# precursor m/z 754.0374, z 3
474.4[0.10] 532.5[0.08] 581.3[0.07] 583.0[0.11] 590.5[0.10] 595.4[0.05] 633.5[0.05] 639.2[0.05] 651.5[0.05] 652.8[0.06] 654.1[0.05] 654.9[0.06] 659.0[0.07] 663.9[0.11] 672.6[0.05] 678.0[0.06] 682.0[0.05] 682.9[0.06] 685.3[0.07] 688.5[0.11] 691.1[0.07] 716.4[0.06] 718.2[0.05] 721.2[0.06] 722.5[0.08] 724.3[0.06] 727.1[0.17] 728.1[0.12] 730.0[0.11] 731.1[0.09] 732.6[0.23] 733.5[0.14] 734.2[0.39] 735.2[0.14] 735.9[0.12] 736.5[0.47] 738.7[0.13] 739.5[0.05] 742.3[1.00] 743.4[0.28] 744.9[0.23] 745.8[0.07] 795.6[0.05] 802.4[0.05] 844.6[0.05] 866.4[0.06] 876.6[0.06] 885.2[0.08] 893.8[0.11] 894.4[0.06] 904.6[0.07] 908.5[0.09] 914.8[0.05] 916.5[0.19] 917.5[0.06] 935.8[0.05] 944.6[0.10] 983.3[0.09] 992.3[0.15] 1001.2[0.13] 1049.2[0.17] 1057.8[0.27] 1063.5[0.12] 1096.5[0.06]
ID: AITHPSWN[+0.9840]STTM[+15.9949]NNDVTLLK [0.85] or none of these [0.15]
Formula: C97H154N26O34S
Precursor error: +2.8 ppm
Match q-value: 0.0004
Protein match: Chymotrypsin-like protease CTRL-1 (CTRL, P40313)
Organism: Homo sapiens
Precursor neutral mass: 2259.090 Da
Stretches of unproven order: A1-W7
What each peak is: {"474.4": "y4", "583.0": "y10++", "590.5": "b11-H2O++", "633.5": "y11++", "663.9": "b12-H2O++", "688.5": "y6", "730.0": "b13++", "734.2": "y13++", "802.4": "y7", "844.6": "b15++", "893.8": "b16++", "908.5": "b8", "916.5": "y8", "917.5": "y8 13C", "944.6": "b17++", "1001.2": "b18++", "1057.8": "b19++", "1063.5": "y9", "1096.5": "b10"}

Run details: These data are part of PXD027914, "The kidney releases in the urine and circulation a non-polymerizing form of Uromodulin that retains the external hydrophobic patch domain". The sample originates from Homo sapiens. Experimental condition: method: Orbitrap Fusion Lumos, trypsin digest, CID. The peptides result from digestion with trypsin. Fragmentation = CID. Expect fragment mass errors of up to 0.5 m/z.